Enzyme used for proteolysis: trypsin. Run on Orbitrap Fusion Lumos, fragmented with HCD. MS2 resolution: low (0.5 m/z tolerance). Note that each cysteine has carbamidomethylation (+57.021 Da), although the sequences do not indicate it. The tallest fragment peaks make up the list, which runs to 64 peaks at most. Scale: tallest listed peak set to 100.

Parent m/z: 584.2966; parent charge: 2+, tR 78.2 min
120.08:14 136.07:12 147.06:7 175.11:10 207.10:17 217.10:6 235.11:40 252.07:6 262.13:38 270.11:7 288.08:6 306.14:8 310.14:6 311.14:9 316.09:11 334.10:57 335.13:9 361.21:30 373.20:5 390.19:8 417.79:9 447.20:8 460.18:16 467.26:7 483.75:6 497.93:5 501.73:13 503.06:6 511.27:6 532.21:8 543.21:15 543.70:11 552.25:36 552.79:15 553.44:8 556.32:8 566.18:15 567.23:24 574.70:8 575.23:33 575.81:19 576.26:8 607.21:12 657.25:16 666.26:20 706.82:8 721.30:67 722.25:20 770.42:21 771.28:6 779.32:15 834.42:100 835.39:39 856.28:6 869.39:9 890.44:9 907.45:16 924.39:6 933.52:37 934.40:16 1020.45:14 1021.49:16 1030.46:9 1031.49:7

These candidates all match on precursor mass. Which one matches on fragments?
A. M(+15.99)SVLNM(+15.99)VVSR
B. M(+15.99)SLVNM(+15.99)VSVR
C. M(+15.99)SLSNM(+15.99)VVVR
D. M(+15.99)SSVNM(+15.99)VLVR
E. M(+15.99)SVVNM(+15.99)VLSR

Option A: M(+15.99)SVLNM(+15.99)VVSR. Matched b and y ions: 15 for A, 11 for B, 8 for C, 6 for D and 11 for E.

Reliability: near certain, 99%
Peak annotations: 120.08 = a1, 175.11 = y1, 207.10 = a2, 217.10 = b2-H2O, 235.11 = b2, 262.13 = y2, 306.14 = a3, 316.09 = b3-H2O, 334.10 = b3, 361.21 = y3, 417.79 = y7++, 447.20 = b4, 460.18 = y4, 467.26 = y8++, 543.21 = b5-H2O, 575.23 = prec-H2O++, 607.21 = y5, 721.30 = y6, 722.25 = y6 M+1, 779.32 = a7, 834.42 = y7, 835.39 = y7 M+1, 933.52 = y8, 934.40 = y8 M+1, 1020.45 = y9